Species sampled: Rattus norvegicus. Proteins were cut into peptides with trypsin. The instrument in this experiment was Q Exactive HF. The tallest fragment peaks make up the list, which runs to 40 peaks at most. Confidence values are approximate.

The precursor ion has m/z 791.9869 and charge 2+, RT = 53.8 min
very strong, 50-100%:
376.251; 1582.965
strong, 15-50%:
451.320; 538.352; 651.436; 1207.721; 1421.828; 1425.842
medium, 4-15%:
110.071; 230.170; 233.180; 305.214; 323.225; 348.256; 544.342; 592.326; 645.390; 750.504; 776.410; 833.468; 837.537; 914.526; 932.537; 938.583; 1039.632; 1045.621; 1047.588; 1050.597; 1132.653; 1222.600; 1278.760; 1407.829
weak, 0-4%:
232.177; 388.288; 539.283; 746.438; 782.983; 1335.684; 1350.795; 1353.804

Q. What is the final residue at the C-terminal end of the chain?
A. Lysine (K).

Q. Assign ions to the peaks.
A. 451.320 is y1 +K[TMTpro]; 538.352 is y2 +S; 651.436 is y3 +L; 750.504 is y4 +V; 837.537 is y5 +S; 938.583 is y6 +T; 1039.632 is y7 +T; 1207.721 is y9 +PA; 376.251 is b1 +[TMTpro]-A; 544.342 is b3 +PA; 645.390 is b4 +T; 746.438 is b5 +T; 833.468 is b6 +S; 932.537 is b7 +V; 1045.621 is b8 +L; 1132.653 is b9 +S; 914.526 is b7-H2O; 348.256 is a1; 782.983 is precursor-H2O^2+; 1582.965 is precursor; 305.214 is intact tag

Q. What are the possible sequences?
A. [TMTpro]-APATTSVLSK[TMTpro] (very strong, 99%)

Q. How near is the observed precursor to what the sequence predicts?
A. That is an error of +0.3 ppm, since the calculated m/z is 791.9866.

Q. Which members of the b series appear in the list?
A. b1, b3, b4, b5, b6, b7, b8 and b9.